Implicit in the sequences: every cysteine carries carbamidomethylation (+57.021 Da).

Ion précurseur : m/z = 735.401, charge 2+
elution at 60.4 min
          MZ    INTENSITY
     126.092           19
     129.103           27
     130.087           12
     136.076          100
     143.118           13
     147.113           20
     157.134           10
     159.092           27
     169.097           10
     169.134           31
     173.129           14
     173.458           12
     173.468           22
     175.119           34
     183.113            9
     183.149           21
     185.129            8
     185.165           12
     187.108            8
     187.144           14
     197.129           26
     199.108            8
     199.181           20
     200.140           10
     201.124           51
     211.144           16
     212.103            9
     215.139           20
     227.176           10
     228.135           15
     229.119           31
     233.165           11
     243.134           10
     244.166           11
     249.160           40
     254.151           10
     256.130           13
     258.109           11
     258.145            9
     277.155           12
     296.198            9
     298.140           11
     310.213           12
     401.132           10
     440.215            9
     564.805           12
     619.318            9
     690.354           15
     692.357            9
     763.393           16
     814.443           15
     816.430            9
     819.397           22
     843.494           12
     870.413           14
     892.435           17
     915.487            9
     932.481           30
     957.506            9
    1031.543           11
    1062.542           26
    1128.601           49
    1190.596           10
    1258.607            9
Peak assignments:
y1: 175.119
y6: 619.318
y7: 690.354
y8: 819.397
y9: 932.481
y10: 1031.543
y11: 1128.601
y11(2+): 564.805
b2: 229.119
a2: 201.124
int. LPV: 310.213
Putative IDs:
- DILPVLEATAQSGR: 99%
Mods: none
Chemical formula: C63H108N18O22
Monoisotopic mass: 1468.7886 Da
Share of listed intensity explained: 25%
Backbone bonds with an ion: 8 of 13
Looks chimeric with: LYQGLEAFCPLR, charge 2, m/z 733.88; its peaks: b2 277.155, y5 692.357, y6 763.393, y7 892.435, y9 1062.542, y10 1190.596

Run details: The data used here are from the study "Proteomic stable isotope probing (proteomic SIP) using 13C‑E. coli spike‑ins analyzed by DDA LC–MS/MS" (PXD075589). Recorded for this sample: organism: mouse gut microbiome with Escherichia coli spike-in; material: feces peptides spiked with E. coli peptides; treatment: 13C-labeled E. coli peptide spike-in; dose: 2 atom% 13C. Proteolysis was carried out with trypsin. Which instrument and fragmentation? Orbitrap Fusion and HCD.